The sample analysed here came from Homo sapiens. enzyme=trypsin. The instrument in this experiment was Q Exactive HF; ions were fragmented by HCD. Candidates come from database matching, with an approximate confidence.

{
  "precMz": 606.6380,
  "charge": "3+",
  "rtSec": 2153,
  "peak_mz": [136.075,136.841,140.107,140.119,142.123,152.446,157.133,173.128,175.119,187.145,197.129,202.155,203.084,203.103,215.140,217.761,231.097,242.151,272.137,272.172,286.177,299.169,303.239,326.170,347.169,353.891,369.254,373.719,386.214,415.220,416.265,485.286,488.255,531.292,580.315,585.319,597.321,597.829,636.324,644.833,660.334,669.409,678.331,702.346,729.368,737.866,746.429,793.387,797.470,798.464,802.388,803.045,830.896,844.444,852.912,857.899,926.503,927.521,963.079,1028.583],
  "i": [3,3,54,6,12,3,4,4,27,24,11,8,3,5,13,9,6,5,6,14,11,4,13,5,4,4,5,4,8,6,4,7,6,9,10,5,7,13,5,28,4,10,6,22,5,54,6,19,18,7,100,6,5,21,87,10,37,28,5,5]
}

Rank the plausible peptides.
ITEADEK[Propionyl]NDRTSLNR
Conf.: 90%

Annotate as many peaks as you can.
y13++ (802.39), y14++ (852.91), y12++ (737.87), y10++ (644.83), y1 (175.12), a2 (187.15), y11++ (702.35), y13-H2O++ (793.39), b2 (215.14), b2-H2O (197.13), y9++ (580.32), int(TE) (231.10), y6 (746.43), b4 (415.22), y2-NH3 (272.14), y8++ (488.26), y10-NH3++ (636.32), int(TE-CO) (203.10), b3-H2O (326.17), y6++ (373.72)